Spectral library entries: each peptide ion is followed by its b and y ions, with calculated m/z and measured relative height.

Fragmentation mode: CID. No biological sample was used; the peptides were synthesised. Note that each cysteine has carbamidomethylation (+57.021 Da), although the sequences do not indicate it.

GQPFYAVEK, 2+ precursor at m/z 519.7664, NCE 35
147.1128 | 1 (y1) / 186.0873 | 18 (b2) / 276.1554 | 1 (y2) / 283.1401 | 1 (b3) / 305.1658 | 1 (y5²⁺)
375.2238 | 1 (y3) / 378.7000 | 1 (y6²⁺) / 427.2263 | 72 (y7²⁺) / 430.2085 | 1 (b4) / 446.2609 | 1 (y4)
491.2556 | 1 (y8²⁺) / 593.2719 | 1 (b5) / 609.3243 | 2 (y5) / 664.3090 | 1 (b6) / 756.3926 | 1 (y6)
763.3774 | 1 (b7) / 853.4454 | 100 (y7) / 892.4199 | 1 (b8)

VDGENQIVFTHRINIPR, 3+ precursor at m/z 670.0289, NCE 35
215.1026 | 2 (b2) / 272.1241 | 3 (b3) / 272.1717 | 3 (y2) / 306.6950 | 1 (y5²⁺) / 384.7456 | 5 (y6²⁺)
401.1667 | 3 (b4) / 453.2750 | 8 (y7²⁺) / 499.2987 | 2 (y4) / 503.7989 | 24 (y8²⁺) / 515.2096 | 3 (b5)
577.3331 | 63 (y9²⁺) / 612.3828 | 4 (y5) / 620.8015 | 1 (b11²⁺) / 626.8673 | 54 (y10²⁺) / 683.4093 | 35 (y11²⁺)
698.8521 | 1 (b12²⁺) / 747.4386 | 32 (y12²⁺) / 755.3940 | 2 (b13²⁺) / 756.3522 | 4 (b7) / 768.4839 | 1 (y6)
804.4601 | 78 (y13²⁺) / 812.4155 | 1 (b14²⁺) / 855.4207 | 3 (b8) / 868.9576 | 13 (b15²⁺) / 868.9814 | 13 (y14²⁺)
897.4921 | 100 (y15²⁺) / 905.5428 | 1 (y7) / 917.4839 | 1 (b16²⁺) / 955.0056 | 56 (y16²⁺) / 1002.4891 | 1 (b9)
1006.5905 | 1 (y8) / 1103.5367 | 1 (b10) / 1240.5957 | 1 (b11)

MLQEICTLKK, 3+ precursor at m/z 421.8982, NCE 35
138.1075 | 1 (y2²⁺) / 147.1128 | 2 (y1) / 194.6496 | 1 (y3²⁺) / 245.1318 | 12 (b2) / 245.1734 | 12 (y4²⁺)
275.2078 | 1 (y2) / 325.1887 | 2 (y5²⁺) / 373.1904 | 2 (b3) / 381.7307 | 9 (y6²⁺) / 388.2918 | 2 (y3)
446.2520 | 11 (y7²⁺) / 489.3395 | 3 (y4) / 502.2330 | 65 (b4) / 510.2813 | 100 (y8²⁺) / 559.2908 | 1 (b9²⁺)
566.8234 | 52 (y9²⁺) / 615.3171 | 1 (b5) / 649.3702 | 2 (y5) / 762.4542 | 1 (y6) / 775.3477 | 1 (b6)
876.3954 | 1 (b7) / 891.4968 | 1 (y7) / 989.4794 | 1 (b8) / 1019.5554 | 1 (y8)

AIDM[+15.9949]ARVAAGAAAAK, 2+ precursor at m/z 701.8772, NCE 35
218.1499 | 17 (y2) / 280.1635 | 1 (y7²⁺) / 289.1870 | 20 (y3) / 300.1554 | 3 (b3) / 360.2242 | 19 (y4)
365.2163 | 1 (y9²⁺) / 387.2024 | 4 (b7²⁺) / 422.7209 | 2 (b8²⁺) / 431.2613 | 5 (y5) / 443.2669 | 4 (y10²⁺)
447.1908 | 3 (b4) / 458.2395 | 3 (b9²⁺) / 478.7854 | 5 (y11²⁺) / 486.7502 | 37 (b10²⁺) / 488.2827 | 21 (y6)
518.2279 | 4 (b5) / 522.2687 | 80 (b11²⁺) / 552.3032 | 100 (y12²⁺) / 557.7873 | 62 (b12²⁺) / 559.3198 | 23 (y7)
593.3058 | 26 (b13²⁺) / 609.8166 | 26 (y13²⁺) / 628.8244 | 7 (b14²⁺) / 630.3569 | 20 (y8) / 666.3586 | 4 (y14²⁺)
674.3290 | 17 (b6) / 729.4254 | 16 (y9) / 773.3975 | 17 (b7) / 844.4346 | 25 (b8) / 885.5265 | 5 (y10)
915.4717 | 22 (b9) / 956.5636 | 5 (y11) / 972.4931 | 13 (b10) / 1043.5303 | 33 (b11) / 1103.5990 | 1 (y12)
1114.5674 | 38 (b12) / 1185.6045 | 60 (b13) / 1218.6260 | 3 (y13) / 1256.6416 | 67 (b14)

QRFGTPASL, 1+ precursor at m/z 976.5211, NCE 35
285.1670 | 5 (b2) / 387.2238 | 31 (y4) / 432.2354 | 4 (b3) / 488.2715 | 4 (y5) / 489.2568 | 5 (b4)
545.2930 | 5 (y6) / 590.3045 | 16 (b5) / 687.3573 | 2 (b6) / 692.3614 | 5 (y7) / 758.3944 | 11 (b7)
845.4265 | 100 (b8) / 848.4625 | 12 (y8)

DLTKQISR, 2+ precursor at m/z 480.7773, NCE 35
175.1190 | 7 (y1) / 229.1183 | 14 (b2) / 252.1505 | 1 (y4²⁺) / 262.1510 | 12 (y2) / 293.6634 | 1 (b5²⁺)
316.1979 | 18 (y5²⁺) / 330.1660 | 10 (b3) / 350.2054 | 1 (b6²⁺) / 366.7218 | 69 (y6²⁺) / 375.2350 | 30 (y3)
423.2638 | 85 (y7²⁺) / 458.2609 | 3 (b4) / 503.2936 | 100 (y4) / 586.3195 | 7 (b5) / 631.3886 | 49 (y5)
699.4036 | 4 (b6) / 732.4363 | 48 (y6) / 786.4356 | 3 (b7) / 845.5203 | 1 (y7)

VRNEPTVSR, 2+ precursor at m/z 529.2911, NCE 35
175.1190 | 18 (y1) / 256.1768 | 8 (b2) / 262.1510 | 6 (y2) / 280.1635 | 1 (y5²⁺) / 349.1850 | 2 (b6²⁺)
361.2194 | 4 (y3) / 370.2197 | 15 (b3) / 398.7192 | 1 (b7²⁺) / 442.2352 | 7 (b8²⁺) / 462.2671 | 4 (y4)
479.7569 | 11 (y8²⁺) / 499.2623 | 93 (b4) / 559.3198 | 100 (y5) / 596.3151 | 2 (b5) / 688.3624 | 10 (y6)
697.3628 | 12 (b6) / 796.4312 | 20 (b7) / 802.4053 | 43 (y7) / 883.4632 | 22 (b8)

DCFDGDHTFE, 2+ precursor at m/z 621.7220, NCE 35
276.0649 | 44 (b2) / 295.1288 | 9 (y2) / 353.1456 | 1 (y6²⁺) / 396.1765 | 2 (y3) / 410.6590 | 1 (y7²⁺)
423.1333 | 11 (b3) / 424.1374 | 3 (b7²⁺) / 474.6613 | 2 (b8²⁺) / 484.1932 | 5 (y8²⁺) / 533.2354 | 10 (y4)
538.1602 | 16 (b4) / 548.1954 | 51 (b9²⁺) / 564.2086 | 17 (y9²⁺) / 595.1817 | 10 (b5) / 648.2624 | 5 (y5)
705.2839 | 34 (y6) / 710.2086 | 6 (b6) / 820.3108 | 64 (y7) / 847.2675 | 6 (b7) / 948.3152 | 15 (b8)
967.3792 | 100 (y8) / 1095.3837 | 41 (b9) / 1127.4098 | 1 (y9)

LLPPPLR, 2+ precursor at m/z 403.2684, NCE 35
175.1190 | 1 (y1) / 227.1754 | 6 (b2) / 288.2030 | 1 (y2) / 290.1843 | 100 (y5²⁺) / 324.2282 | 1 (b3)
346.7263 | 1 (y6²⁺) / 385.2558 | 6 (y3) / 421.2809 | 1 (b4) / 482.3085 | 1 (y4) / 518.3337 | 1 (b5)
579.3613 | 14 (y5) / 631.4178 | 1 (b6) / 692.4454 | 1 (y6)